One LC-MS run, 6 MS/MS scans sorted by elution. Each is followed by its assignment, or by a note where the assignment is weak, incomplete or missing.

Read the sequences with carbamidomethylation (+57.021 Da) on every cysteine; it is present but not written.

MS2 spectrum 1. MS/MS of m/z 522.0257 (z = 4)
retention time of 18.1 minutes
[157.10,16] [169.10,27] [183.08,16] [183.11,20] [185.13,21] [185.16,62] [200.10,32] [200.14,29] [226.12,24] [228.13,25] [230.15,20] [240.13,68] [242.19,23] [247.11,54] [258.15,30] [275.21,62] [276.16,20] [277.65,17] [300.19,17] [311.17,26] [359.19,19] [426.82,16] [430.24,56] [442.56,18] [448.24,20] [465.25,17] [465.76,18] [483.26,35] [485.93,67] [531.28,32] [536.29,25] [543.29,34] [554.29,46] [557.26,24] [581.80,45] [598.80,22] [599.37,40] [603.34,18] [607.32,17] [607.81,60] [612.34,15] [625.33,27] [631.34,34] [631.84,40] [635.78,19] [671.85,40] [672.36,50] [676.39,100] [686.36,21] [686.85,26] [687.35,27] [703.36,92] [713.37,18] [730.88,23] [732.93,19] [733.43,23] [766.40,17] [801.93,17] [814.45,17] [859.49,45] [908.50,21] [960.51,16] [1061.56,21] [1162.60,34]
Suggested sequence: VGSAPAAAAQVTTEKPSEDKK
Match probability: 0.99
Precursor mass error: -0.6 ppm; Measured neutral mass: 2084.074 Da; Cleavage: one end was not made by the enzyme
Labelled peaks:
ion	m/z
b2	157.10
b3-H2O	226.12
internal APA	240.13
y2	275.21
internal APAA	311.17
internal TEK	359.19
b6-H2O	465.25
b6	483.26
y9^2	531.28
b7-H2O	536.29
b7	554.29
internal PSEDK	557.26
y10^2	581.80
b8-H2O	607.32
b8	625.33
y11^2	631.34
y11^2 iso1	631.84
y12-H2O^2	686.36
y12-NH3^2	686.85
y12-NH3^2 iso1	687.35
y6	703.36
y13^2	730.88
y14^2	766.40
y15^2	801.93
y7-NH3	814.45
y8	960.51
y9	1061.56
y10	1162.60

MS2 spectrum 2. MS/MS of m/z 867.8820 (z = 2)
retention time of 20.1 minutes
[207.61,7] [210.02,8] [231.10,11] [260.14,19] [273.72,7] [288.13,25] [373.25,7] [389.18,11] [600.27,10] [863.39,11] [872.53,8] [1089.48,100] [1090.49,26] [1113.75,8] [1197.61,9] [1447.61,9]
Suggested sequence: TWTEQPEAESSQADR
Match probability: 0.85
Precursor mass error: +0.1 ppm; Measured neutral mass: 1733.749 Da; Cleavage: one end was not made by the enzyme
Labelled peaks:
ion	m/z
internal TE	231.10
a2	260.14
b2	288.13
b3	389.18
y11-H2O^2	600.27
y8	863.39
y10	1089.48
y13	1447.61

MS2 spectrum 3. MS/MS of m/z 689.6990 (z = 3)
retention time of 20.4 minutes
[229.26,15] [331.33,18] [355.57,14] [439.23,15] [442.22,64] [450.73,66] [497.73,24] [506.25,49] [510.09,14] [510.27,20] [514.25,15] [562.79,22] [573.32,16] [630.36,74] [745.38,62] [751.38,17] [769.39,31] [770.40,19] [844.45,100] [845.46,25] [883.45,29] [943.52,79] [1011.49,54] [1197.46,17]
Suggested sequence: TTVHASTANQLVVDGPSKGGK
Match probability: 0.90
Precursor mass error: -0.2 ppm; Measured neutral mass: 2066.075 Da; Cleavage: one end was not made by the enzyme
Labelled peaks:
ion	m/z
b4	439.23
b9^2	442.22
b10-NH3^2	497.73
b10^2	506.25
b5	510.27
b11^2	562.79
y7	630.36
y8	745.38
b8-H2O	751.38
b8	769.39
y16-H2O^2	770.40
y9	844.45
y10	943.52
b10	1011.49

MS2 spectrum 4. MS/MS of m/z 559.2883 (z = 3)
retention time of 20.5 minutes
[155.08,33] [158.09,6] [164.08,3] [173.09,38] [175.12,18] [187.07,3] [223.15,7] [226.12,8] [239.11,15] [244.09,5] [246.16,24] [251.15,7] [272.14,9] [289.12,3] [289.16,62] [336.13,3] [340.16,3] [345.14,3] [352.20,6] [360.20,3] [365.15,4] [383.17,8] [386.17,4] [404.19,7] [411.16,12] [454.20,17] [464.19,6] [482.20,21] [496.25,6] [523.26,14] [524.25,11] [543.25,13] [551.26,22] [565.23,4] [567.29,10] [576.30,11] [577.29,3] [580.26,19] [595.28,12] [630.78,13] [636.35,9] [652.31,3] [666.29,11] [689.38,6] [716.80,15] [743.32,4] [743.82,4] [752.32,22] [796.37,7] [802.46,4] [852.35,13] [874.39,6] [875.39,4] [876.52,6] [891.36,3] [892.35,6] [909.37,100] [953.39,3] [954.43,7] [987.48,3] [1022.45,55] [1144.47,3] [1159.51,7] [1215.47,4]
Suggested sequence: KTENQSGELLTQAEK
Match probability: 0.25
Measured neutral mass: 1674.843 Da
Labelled peaks:
ion	m/z
y5	576.30
y6	689.38
y7	802.46
b8	874.39
b9	987.48

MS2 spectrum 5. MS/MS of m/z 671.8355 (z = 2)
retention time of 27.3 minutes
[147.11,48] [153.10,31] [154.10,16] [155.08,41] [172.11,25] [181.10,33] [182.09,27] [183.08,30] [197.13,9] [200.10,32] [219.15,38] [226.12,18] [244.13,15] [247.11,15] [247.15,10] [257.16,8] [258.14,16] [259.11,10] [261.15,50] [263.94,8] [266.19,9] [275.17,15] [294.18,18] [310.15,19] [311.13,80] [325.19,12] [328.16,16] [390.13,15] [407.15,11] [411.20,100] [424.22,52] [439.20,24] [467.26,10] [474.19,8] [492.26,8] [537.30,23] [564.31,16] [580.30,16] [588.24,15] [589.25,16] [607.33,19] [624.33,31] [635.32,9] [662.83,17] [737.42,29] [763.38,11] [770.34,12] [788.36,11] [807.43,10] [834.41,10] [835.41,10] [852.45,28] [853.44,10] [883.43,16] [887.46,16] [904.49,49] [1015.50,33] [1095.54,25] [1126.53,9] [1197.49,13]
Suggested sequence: QAQYDLSIYNK
Match probability: 0.99
Precursor mass error: -0.0 ppm; Measured neutral mass: 1341.656 Da; Cleavage: one end was not made by the enzyme
Labelled peaks:
ion	m/z
y1	147.11
a2	172.11
b2-H2O	182.09
b2-NH3	183.08
b2	200.10
y2-NH3	244.13
y2	261.15
b3-H2O	310.15
b3-NH3	311.13
b3	328.16
y3	424.22
b4-NH3	474.19
y4	537.30
b5-H2O	588.24
y5	624.33
p-H2O^2	662.83
y6	737.42
b7-H2O	788.36
y7	852.45
y8	1015.50
y9-NH3	1126.53

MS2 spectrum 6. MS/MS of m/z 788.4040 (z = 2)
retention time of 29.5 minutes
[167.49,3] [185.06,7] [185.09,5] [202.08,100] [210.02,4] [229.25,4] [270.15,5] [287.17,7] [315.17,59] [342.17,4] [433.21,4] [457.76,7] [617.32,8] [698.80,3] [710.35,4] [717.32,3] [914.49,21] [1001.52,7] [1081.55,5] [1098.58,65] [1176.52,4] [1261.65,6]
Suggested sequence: SNLYPSPSINNIEK
Match probability: 0.90
Precursor mass error: -0.4 ppm; Measured neutral mass: 1574.793 Da; Cleavage: one end was not made by the enzyme
Labelled peaks:
ion	m/z
b2-NH3	185.06
internal PS	185.09
b2	202.08
a3	287.17
b3	315.17
y8^2	457.76
y5	617.32
y8	914.49
y9	1001.52
y10-NH3	1081.55
y10	1098.58
y11	1261.65

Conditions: Sample details: organism: Plasmodium falciparum. Cleavage enzyme: trypsin. The data were collected using HCD fragmentation.